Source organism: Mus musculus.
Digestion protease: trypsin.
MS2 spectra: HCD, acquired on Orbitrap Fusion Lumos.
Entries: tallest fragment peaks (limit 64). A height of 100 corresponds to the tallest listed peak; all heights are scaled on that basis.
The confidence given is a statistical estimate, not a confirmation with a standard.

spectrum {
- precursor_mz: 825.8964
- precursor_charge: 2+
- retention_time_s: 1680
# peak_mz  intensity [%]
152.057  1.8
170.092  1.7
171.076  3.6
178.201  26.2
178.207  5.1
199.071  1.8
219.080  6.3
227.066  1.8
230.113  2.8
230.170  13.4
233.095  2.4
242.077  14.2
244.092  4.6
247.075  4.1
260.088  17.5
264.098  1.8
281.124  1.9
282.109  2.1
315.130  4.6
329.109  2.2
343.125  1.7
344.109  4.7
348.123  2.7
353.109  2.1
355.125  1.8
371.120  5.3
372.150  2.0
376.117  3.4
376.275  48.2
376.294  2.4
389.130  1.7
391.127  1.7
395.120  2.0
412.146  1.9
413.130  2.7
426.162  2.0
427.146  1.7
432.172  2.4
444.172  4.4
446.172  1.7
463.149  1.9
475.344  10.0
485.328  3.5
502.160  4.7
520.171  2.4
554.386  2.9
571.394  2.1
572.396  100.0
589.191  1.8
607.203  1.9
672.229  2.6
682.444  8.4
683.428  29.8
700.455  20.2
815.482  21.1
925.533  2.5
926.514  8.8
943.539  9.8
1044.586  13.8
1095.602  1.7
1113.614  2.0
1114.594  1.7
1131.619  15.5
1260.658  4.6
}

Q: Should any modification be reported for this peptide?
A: Yes, the peptide is modified: a TMT 6/10/11-plex tag on K13.

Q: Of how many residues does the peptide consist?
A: Number of residues: 13.

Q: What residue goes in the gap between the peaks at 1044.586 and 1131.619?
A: Gap of 87.033 observed, consistent with residue mass 87.032 for serine (S).

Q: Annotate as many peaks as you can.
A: y1 +K(+229.16) (376.275); y2 +V (475.344); y3 +P (572.396); y4 +Q (700.455); y5 +D (815.482); y6 +Q (943.539); y7 +T (1044.586); y8 +S (1131.619); y9 +E (1260.658); b3 +GSD (260.088); b4 +M (391.127); b5 +E (520.171); b6 +S (607.203); y3-H2O (554.386); y4-H2O (682.444); y4-NH3 (683.428); y6-H2O (925.533); y6-NH3 (926.514); y8-H2O (1113.614); y8-NH3 (1114.594); b3-H2O (242.077); b5-H2O (502.160); b6-H2O (589.191); int(DM-CO) (219.080); int(TQ) (230.113); int(QD) (244.092); int(DM) (247.075); int(MES) (348.123); int(QDQ) (372.150); int(DME) (376.117); int(STQD) (432.172); int(SDME) (463.149); tag ion (230.170)

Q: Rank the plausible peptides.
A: GSDMESTQDQPVK(+229.16) (99%)

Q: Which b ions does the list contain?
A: b3, b4, b5 and b6.

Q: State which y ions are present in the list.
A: y1, y2, y3, y4, y5, y6, y7, y8 and y9.